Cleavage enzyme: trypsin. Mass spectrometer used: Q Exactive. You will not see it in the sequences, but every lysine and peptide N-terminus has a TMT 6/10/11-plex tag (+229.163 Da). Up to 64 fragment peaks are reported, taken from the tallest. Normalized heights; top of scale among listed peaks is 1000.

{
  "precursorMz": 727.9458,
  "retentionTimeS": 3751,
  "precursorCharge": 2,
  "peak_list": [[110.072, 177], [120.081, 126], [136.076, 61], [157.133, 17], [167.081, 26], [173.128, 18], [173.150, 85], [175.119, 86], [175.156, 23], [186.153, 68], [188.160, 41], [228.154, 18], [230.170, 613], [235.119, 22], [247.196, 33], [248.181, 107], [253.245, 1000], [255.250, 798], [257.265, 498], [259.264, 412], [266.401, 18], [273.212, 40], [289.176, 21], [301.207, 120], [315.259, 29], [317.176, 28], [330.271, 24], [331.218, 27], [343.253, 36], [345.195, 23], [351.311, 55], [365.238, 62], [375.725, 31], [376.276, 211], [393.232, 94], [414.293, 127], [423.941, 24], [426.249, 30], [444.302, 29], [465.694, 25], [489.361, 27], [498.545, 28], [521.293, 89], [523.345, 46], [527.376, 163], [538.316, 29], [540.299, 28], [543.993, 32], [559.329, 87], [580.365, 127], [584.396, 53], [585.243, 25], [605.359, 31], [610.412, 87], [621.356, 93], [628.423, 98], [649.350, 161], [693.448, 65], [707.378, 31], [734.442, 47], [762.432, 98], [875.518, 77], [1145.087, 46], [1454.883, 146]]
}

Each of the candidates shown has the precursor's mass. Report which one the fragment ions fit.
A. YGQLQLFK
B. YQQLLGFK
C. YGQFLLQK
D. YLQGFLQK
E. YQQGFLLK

(B)
Number of matched b and y ions: 3 for A, 9 for B, 2 for C, 2 for D and 5 for E.

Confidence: 99%
Marked peaks: 230.17 is cleaved tag, 376.28 is y1, 649.35 is b3, 1454.88 is parent, 580.37 is y3, 120.08 is imm(F), 762.43 is b4, 393.23 is b1, 621.36 is a3, 521.29 is b2, 875.52 is b5, 693.45 is y4, 365.24 is a1, 136.08 is imm(Y), 734.44 is a4, 523.35 is y2